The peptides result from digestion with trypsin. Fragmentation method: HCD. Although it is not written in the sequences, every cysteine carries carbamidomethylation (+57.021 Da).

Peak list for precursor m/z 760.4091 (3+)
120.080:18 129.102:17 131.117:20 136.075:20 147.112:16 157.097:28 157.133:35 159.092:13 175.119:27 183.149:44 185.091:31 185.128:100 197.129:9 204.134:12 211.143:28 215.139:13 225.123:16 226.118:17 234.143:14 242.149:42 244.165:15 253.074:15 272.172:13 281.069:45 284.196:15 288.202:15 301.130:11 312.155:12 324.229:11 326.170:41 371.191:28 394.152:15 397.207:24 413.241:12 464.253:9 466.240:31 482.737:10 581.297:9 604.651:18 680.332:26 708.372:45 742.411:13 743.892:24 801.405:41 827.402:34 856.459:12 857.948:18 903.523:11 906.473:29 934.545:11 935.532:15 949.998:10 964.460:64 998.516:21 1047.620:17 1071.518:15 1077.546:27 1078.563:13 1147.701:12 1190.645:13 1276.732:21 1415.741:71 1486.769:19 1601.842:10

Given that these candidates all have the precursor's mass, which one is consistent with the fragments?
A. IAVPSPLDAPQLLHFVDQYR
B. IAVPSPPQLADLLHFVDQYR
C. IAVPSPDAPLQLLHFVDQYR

Choice A, IAVPSPLDAPQLLHFVDQYR.

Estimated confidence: 99%
Assigned peaks: immonium F 120.080 | immonium Y 136.075 | int(PS-CO) 157.097 | a2+ 157.133 | y1+ 175.119 | int(PL-CO) 183.149 | int(PS) 185.091 | b2+ 185.128 | int(VP) 197.129 | int(PL) 211.143 | int(PQ) 226.118 | int(QL) 242.149 | b3+ 284.196 | int(PLD) 326.170 | int(PLDA) 397.207 | y3+ 466.240 | y7++ 482.737 | y5+ 680.332 | y11++ 708.372 | y12++ 743.892 | y13++ 801.405 | y6+ 827.402 | y14++ 857.948 | y15++ 906.473 | y16++ 949.998 | y7+ 964.460 | y17++ 998.516 | y8+ 1077.546 | y11+ 1415.741 | y12+ 1486.769